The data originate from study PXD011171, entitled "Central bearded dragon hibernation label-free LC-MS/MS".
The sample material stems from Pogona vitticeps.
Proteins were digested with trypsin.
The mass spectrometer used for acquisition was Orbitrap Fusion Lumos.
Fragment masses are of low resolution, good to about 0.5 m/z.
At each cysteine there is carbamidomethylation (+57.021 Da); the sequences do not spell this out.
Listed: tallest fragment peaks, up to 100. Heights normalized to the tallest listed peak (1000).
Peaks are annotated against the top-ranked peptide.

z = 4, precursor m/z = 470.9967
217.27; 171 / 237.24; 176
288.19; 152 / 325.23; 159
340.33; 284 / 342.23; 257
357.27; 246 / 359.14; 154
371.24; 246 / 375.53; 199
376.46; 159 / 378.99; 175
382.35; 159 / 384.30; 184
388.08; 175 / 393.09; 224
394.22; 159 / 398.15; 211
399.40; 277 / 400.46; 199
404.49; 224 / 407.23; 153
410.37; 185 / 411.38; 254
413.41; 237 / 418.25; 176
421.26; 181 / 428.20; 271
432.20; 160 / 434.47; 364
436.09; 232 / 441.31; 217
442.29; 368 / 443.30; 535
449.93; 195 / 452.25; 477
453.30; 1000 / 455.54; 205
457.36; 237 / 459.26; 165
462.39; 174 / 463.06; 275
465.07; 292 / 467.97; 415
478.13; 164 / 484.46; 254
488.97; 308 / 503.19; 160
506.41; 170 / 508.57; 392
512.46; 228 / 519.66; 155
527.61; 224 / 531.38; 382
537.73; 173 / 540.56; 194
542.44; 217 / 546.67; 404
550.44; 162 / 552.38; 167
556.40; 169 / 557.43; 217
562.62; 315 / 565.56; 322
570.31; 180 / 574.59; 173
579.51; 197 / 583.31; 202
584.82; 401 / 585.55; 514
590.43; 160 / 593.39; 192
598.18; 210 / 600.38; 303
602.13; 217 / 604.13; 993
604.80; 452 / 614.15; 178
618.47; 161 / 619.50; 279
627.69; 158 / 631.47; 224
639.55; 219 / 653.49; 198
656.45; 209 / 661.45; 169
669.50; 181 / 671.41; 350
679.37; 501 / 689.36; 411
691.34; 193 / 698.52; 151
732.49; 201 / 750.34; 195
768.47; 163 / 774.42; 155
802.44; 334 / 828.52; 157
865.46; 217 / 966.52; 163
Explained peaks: y3 371.24, b3 418.25, y14³⁺ 488.97, b4 531.38, y10²⁺ 540.56, y6 679.37, b6 689.36, y14²⁺ or y7-H2O 732.49, y7 750.34, b7 802.44, y8 865.46, y9 966.52
Putative IDs:
- CRTIASLLTDAPNPHSK, probability 99%
Elemental formula: C79H133N25O26S
Calculated mass: 1879.9574 Da
Precursor mass error: +0.1 ppm
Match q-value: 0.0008
Protein's organism: Pogona vitticeps
Order not shown by the fragments: C1-T3, A5-S6, P12-P14, H15-K17